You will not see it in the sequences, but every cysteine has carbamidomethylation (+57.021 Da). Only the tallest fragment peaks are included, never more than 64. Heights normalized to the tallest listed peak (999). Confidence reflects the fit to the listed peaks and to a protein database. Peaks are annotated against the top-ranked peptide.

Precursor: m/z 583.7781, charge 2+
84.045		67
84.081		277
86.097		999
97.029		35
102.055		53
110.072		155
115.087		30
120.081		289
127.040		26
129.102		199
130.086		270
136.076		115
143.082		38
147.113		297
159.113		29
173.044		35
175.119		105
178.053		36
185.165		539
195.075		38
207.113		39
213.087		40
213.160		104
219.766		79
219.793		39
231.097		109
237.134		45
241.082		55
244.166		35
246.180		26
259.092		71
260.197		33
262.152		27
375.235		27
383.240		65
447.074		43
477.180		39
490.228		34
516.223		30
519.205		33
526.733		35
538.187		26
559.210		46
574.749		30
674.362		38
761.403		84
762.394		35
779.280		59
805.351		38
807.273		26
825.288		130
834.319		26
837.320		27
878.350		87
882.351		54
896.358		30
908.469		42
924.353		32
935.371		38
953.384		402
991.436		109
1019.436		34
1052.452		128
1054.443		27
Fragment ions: y1 +K (147.113), y2 +V (246.180), y3 +H (383.240), y5 +YQ (674.362), y6 +S (761.403), y7 +F (908.469), b2 +EE (259.092), y1-18 (129.102), y1-17 (130.086), b2-18 (241.082), a1 (102.055), a2 (231.097), int(SYQH) (516.223), immonium E-18 (84.045), immonium K-17 (84.081), immonium H (110.072), immonium F (120.081), immonium Y (136.076)
Possible sequences:
1) EEFSYQHVK [secure]
Formula: C53H75N13O17
Theoretical neutral mass: 1165.5404 Da
Explained intensity: 36%
Backbone bonds with an ion: 6 of 8
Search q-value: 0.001
Protein match: Coatomer subunit gamma (PF3D7_1145100, Q8IHR6)
Position in protein: 720-728
Protein's organism: Plasmodium falciparum
Precursor neutral mass: 1165.542 Da

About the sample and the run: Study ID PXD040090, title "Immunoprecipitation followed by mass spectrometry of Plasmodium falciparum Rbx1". In terms of species, the sample is from Plasmodium falciparum 3D7. Sample details: treatment: Myc-Trap immunoprecipitation; extract: anti-Myc immunoprecipitate eluate. The enzyme used for digestion was trypsin. Fragmentation by HCD; spectra measured on Q Exactive HF.